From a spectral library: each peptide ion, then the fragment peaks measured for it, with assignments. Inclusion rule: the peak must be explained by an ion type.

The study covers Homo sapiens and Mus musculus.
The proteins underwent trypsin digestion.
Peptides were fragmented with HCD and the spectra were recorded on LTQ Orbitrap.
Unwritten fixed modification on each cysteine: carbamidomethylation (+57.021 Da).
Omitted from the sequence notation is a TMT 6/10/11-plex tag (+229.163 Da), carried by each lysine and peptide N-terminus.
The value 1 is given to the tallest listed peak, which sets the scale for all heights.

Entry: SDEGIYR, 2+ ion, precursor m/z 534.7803
112.09,0.06 <Imm-R-NH3>
136.08,0.50 <Imm-Y>
157.11,0.03 <y(1)-H2O>
158.09,0.20 <y(1)-NH3>
175.12,0.68 <y(1)>
230.17,0.43 <intact tag>
245.08,0.03 <DE internal>
289.21,0.04 <a(1)>
300.16,0.03 <EGI internal>
302.10,0.07 <DEG internal>
317.20,0.09 <b(1)>
321.16,0.29 <y(2)-NH3>
338.18,0.08 <y(2)>
432.23,0.46 <b(2)>
491.26,0.03 <y(4)-NH3>
508.29,0.30 <y(4)>
525.77,0.05 <precursor-H2O²⁺>
561.27,0.25 <b(3)>
590.30,0.04 <a(4)>
618.29,1.00 <b(4)>
619.32,0.04 <y(5)-H2O>
620.30,0.03 <y(5)-NH3>
637.33,0.59 <y(5)>
703.38,0.47 <a(5)>
731.38,0.46 <b(5)>
752.36,0.08 <y(6)>
866.44,0.05 <a(6)>
894.44,0.04 <b(6)>
Conf.: high, 99%

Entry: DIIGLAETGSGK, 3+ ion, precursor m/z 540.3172
117.07,0.01 <GS-CO internal>
143.12,0.01 <IG-CO internal>
145.06,0.02 <GS internal>
159.08,0.03 <TG internal>
171.11,0.02 <IG internal>
173.09,0.03 <AE-CO internal>
201.09,0.08 <AE internal>
230.17,0.13 <intact tag>
251.66,0.01 <y(3)-H2O²⁺>
260.67,0.01 <y(3)²⁺>
280.17,0.07 <y(4)-H2O²⁺>
330.70,0.03 <y(5)-H2O²⁺>
345.20,0.15 <b(1)>
376.28,0.11 <y(1)>
430.29,0.08 <a(2)>
433.30,0.33 <y(2)>
458.28,0.22 <b(2)>
502.32,0.02 <y(3)-H2O>
520.33,0.27 <y(3)>
543.37,0.03 <a(3)>
559.34,0.06 <y(4)-H2O>
571.37,0.18 <b(3)>
577.35,0.41 <y(4)>
600.39,0.01 <a(4)>
628.39,1.00 <b(4)>
660.39,0.05 <y(5)-H2O>
678.40,0.19 <y(5)>
713.48,0.15 <a(5)>
741.47,0.55 <b(5)>
784.51,0.02 <a(6)>
789.43,0.05 <y(6)-H2O>
807.44,0.04 <y(6)>
812.51,0.27 <b(6)>
860.47,0.02 <y(7)-H2O>
878.48,0.01 <y(7)>
913.55,0.01 <a(7)>
941.55,0.09 <b(7)>
Conf.: high, 99%